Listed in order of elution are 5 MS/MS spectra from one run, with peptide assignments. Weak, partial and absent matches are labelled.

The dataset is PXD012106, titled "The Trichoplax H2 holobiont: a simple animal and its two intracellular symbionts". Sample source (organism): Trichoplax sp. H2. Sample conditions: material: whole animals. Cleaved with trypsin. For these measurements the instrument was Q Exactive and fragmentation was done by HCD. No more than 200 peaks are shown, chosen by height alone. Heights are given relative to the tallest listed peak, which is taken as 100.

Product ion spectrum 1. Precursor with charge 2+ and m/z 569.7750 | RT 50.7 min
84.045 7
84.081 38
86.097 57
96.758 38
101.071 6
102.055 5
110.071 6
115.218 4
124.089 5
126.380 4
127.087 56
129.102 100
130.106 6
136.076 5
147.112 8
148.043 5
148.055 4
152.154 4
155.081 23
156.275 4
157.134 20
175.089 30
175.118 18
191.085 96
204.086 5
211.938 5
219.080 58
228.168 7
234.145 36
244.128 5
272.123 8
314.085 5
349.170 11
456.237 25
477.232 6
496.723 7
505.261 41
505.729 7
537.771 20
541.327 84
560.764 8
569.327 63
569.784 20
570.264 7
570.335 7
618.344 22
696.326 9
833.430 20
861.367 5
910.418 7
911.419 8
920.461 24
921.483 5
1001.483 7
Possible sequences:
  M[+15.9949]ASSQLGVDSK [99%]
Source protein: Eukaryotic translation initiation factor 3 subunit G (TRIADDRAFT_63662, B3RPB6) | Neutral mass: 1137.535 Da
Fragment assignments:
m/z 129.102: y1-H2O
m/z 191.085: a2
m/z 219.080: b2
m/z 86.097: immonium L/I
m/z 505.261: y5
m/z 84.081: immonium K-NH3
m/z 234.145: y2
m/z 920.461: y9
m/z 155.081: b2-CH4SO
m/z 618.344: y6
m/z 537.771: parent-CH4SO^2
m/z 833.430: y8
m/z 349.170: y3
m/z 147.112: y1
m/z 272.123: int(GVD)
m/z 560.764: parent-H2O^2
m/z 84.045: immonium Q-NH3
m/z 101.071: immonium Q
m/z 130.106: y1-H2O isotope
m/z 244.128: y5-H2O^2

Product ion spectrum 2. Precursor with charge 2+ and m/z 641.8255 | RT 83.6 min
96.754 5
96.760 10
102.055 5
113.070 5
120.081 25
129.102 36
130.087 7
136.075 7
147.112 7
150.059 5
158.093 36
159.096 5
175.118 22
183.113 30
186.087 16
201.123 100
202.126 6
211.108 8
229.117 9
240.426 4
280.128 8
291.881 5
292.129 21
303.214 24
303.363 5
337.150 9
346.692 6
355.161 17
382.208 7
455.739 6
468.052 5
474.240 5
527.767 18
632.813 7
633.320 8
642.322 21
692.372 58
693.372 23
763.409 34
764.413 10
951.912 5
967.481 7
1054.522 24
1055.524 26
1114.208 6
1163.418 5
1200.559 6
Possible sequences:
  EVSGFAPYEKR [99%]
Source protein: 60S ribosomal protein L36 (TRIADDRAFT_37369, B3RS96) | Neutral mass: 1281.636 Da
Fragment assignments:
m/z 201.123: a2
m/z 692.372: y5
m/z 158.093: y1-NH3
m/z 763.409: y6
m/z 1055.524: y9 isotope
m/z 120.081: immonium F
m/z 1054.522: y9
m/z 303.214: y2
m/z 693.372: y5 isotope
m/z 175.118: y1
m/z 292.129: int(SGF)
m/z 527.767: y9^2
m/z 355.161: b4-H2O
m/z 764.413: y6 isotope
m/z 229.117: b2
m/z 211.108: b2-H2O
m/z 633.320: parent-NH3^2
m/z 967.481: y8
m/z 632.813: parent-H2O^2
m/z 136.075: immonium Y
m/z 382.208: y6^2
m/z 346.692: y5^2
m/z 455.739: y7^2
m/z 202.126: a2 isotope
m/z 102.055: a1
m/z 159.096: y1-NH3 isotope

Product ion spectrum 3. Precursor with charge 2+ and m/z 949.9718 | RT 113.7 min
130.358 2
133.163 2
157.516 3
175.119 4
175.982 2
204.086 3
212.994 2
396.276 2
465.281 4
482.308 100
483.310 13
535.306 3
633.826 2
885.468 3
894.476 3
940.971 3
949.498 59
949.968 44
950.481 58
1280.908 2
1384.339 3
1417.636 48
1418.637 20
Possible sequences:
  ERYPNVTQQEGDPPIR [60%]
Neutral mass: 1897.929 Da
Fragment assignments:
m/z 482.308: y4
m/z 1417.636: b12
m/z 949.968: parent^2
m/z 1418.637: b12 isotope
m/z 483.310: y4 isotope
m/z 175.119: y1
m/z 465.281: y4-NH3
m/z 885.468: y15^2
m/z 940.971: parent-H2O^2

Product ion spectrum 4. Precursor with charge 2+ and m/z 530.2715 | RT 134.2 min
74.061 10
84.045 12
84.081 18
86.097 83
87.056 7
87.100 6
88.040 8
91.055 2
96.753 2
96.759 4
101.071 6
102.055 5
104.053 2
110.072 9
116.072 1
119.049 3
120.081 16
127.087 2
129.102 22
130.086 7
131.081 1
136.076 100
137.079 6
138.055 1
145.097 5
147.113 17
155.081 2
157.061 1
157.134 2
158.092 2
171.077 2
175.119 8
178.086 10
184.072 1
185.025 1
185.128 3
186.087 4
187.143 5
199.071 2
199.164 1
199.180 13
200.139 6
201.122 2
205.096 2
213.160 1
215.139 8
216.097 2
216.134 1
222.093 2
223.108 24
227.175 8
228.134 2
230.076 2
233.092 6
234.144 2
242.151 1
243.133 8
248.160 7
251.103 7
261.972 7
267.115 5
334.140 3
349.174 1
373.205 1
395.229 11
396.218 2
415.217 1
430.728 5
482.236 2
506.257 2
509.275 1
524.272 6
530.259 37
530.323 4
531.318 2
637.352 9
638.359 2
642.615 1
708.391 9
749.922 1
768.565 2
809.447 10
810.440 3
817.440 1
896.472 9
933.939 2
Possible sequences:
  YSTALEFTK [99%]
Source protein: ERAP1-like C-terminal domain-containing protein (TRIADDRAFT_55462, B3RUY9) | Neutral mass: 1058.528 Da
Fragment assignments:
m/z 136.076: immonium Y
m/z 86.097: immonium L/I
m/z 223.108: a2
m/z 129.102: y1-H2O
m/z 84.081: immonium K-NH3
m/z 147.113: y1
m/z 120.081: immonium F
m/z 84.045: immonium E-H2O
m/z 395.229: y3
m/z 809.447: y7
m/z 74.061: immonium T
m/z 708.391: y6
m/z 896.472: y8
m/z 637.352: y5
m/z 243.133: int(LE)
m/z 215.139: int(LE-CO)
m/z 251.103: b2
m/z 130.086: y1-NH3
m/z 248.160: y2
m/z 524.272: y4
m/z 87.100: immonium L/I isotope
m/z 233.092: b2-H2O
m/z 137.079: immonium Y isotope
m/z 102.055: immonium E
m/z 334.140: b3-H2O
m/z 185.128: int(AL)
m/z 396.218: y7-H2O^2
m/z 157.134: int(AL-CO)
m/z 506.257: y4-H2O
m/z 638.359: y5 isotope
m/z 415.217: int(TALE)
m/z 373.205: int(STAL)

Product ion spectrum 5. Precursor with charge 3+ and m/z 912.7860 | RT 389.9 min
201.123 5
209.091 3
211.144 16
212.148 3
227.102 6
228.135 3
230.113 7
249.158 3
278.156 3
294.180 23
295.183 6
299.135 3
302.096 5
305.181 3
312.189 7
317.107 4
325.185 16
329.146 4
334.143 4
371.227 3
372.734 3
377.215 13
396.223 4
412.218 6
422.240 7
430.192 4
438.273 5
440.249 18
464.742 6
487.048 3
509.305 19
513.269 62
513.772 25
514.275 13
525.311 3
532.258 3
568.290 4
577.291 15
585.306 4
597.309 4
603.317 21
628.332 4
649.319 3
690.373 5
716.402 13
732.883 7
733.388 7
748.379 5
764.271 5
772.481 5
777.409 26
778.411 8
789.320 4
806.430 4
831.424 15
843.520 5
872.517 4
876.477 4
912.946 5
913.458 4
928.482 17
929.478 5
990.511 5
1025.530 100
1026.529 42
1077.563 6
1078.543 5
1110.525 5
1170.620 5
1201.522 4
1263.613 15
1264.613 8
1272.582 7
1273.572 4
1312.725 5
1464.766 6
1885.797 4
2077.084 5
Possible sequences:
  GEDGEFEPLNIAPLTQPPDLPEVMK [99%]
Source protein: Elongin-B (TRIADDRAFT_59247, B3S597) | Neutral mass: 2735.336 Da
Fragment assignments:
m/z 1025.530: y9
m/z 513.269: y9^2
m/z 1026.529: y9 isotope
m/z 513.772: y9^2 isotope
m/z 294.180: int(PLT-H2O)
m/z 603.317: y5
m/z 509.305: int(PLNIA)
m/z 440.249: int(PLTQ)
m/z 928.482: y8
m/z 211.144: int(PL)
m/z 325.185: int(PLN)
m/z 831.424: y7
m/z 577.291: y10^2
m/z 716.402: y6
m/z 377.215: y3
m/z 514.275: y9^2 2nd isotope
m/z 732.883: y13^2
m/z 733.388: y13^2 isotope
m/z 1272.582: b12
m/z 230.113: int(TQ)
m/z 312.189: int(PLT)
m/z 227.102: int(EP)
m/z 1464.766: y13
m/z 295.183: int(PLT-H2O) isotope
m/z 464.742: y8^2
m/z 302.096: b3
m/z 764.271: b7
m/z 929.478: y8 isotope
m/z 396.223: int(NIAP)
m/z 568.290: y10-H2O^2
m/z 1201.522: b11
m/z 585.306: y5-H2O
m/z 649.319: int(PPDLPE)
m/z 212.148: int(PL) isotope
m/z 209.091: int(EP-H2O)
m/z 228.135: int(LN)
m/z 278.156: y2